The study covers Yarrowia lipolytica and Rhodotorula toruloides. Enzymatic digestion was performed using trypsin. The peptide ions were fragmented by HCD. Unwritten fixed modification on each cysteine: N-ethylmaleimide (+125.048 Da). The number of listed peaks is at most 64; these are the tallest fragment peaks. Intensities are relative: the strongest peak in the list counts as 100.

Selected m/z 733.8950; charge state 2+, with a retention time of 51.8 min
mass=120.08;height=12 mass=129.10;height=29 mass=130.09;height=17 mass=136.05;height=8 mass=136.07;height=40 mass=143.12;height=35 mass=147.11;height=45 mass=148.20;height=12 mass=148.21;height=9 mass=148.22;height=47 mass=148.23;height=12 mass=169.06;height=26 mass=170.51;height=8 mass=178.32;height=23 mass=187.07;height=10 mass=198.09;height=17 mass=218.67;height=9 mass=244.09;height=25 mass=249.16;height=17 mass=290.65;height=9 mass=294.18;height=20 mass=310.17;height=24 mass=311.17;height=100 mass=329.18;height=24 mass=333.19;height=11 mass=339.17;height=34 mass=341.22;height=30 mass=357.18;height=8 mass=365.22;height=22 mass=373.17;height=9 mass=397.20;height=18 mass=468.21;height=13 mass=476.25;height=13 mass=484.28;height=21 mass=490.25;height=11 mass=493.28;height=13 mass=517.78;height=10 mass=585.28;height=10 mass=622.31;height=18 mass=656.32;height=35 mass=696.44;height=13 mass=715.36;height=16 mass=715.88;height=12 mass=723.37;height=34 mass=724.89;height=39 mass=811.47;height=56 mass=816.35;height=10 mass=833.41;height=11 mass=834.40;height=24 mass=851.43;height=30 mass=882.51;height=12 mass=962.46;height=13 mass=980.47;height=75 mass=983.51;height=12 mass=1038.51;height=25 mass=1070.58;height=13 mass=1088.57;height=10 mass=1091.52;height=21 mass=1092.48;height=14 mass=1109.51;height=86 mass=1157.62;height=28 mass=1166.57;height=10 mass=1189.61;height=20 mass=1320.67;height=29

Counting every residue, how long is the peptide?
A total of 13 residues.

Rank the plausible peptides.
LRVDLVDASTSYK - almost certain, 99%

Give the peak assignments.
y1-H2O	129.10
y1-NH3	130.09
imm(Y)	136.07
y1	147.11
y2	310.17
int. VDAS	373.17
y3	397.20
b4	484.28
y5	585.28
y6	656.32
b6	696.44
prec-H2O++	724.89
b7	811.47
b8	882.51
y9	983.51
b10	1070.58
b11	1157.62
b12	1320.67